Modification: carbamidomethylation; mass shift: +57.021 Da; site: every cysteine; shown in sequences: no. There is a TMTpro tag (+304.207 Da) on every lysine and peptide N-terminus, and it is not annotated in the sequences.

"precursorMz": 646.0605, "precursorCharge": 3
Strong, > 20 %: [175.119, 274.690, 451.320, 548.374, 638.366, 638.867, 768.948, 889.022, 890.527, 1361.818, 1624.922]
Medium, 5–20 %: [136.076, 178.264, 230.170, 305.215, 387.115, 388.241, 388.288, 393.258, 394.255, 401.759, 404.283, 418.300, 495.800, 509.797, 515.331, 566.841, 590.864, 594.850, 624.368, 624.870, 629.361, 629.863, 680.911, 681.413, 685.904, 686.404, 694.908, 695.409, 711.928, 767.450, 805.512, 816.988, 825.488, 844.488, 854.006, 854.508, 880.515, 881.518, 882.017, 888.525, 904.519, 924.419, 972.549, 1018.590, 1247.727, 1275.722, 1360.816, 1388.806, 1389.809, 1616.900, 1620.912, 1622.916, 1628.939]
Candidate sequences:
1) LRVESELGSLPK (confidence 0.99)
Molecular formula: C74[13C]14H152N18[15N]4O25; Calculated monoisotopic mass: 1935.1650 Da; Precursor mass error: -2.8 ppm; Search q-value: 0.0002; From protein: Peroxisomal membrane protein 2 (Pxmp2, P42925); Residues: 8-19; Organism: Mus musculus; Measured neutral mass: 1935.160 Da; Residues the ladder does not order: R2-E4, S5-E6
Peak identities:
- 451.320: y1
- 548.374: y2
- 274.690: y2 2+
- 805.512: y5
- 418.300: b1
- 401.759: b4 2+
- 1018.590: b6
- 509.797: b6 2+
- 594.850: b8 2+
- 1275.722: b9
- 638.366: b9 2+
- 1388.806: b10
- 694.908: b10 2+
- 394.255: y5-H2O 2+
- 629.361: b9-H2O 2+
- 685.904: b10-H2O 2+
- 1247.727: a9
- 1360.816: a10
- 305.215: whole tag
- 629.863: b9-H2O 2+ isotope
- 638.867: b9 2+ isotope
- 686.404: b10-H2O 2+ isotope
- 695.409: b10 2+ isotope
- 1361.818: a10 isotope
- 1389.809: b10 isotope

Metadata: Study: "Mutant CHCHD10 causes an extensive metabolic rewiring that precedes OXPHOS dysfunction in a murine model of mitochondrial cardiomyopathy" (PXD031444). Biological source: Mus musculus. Sample details: material: heart. The protease here was trypsin. MS instrument: Orbitrap Fusion Lumos | fragmentation: HCD.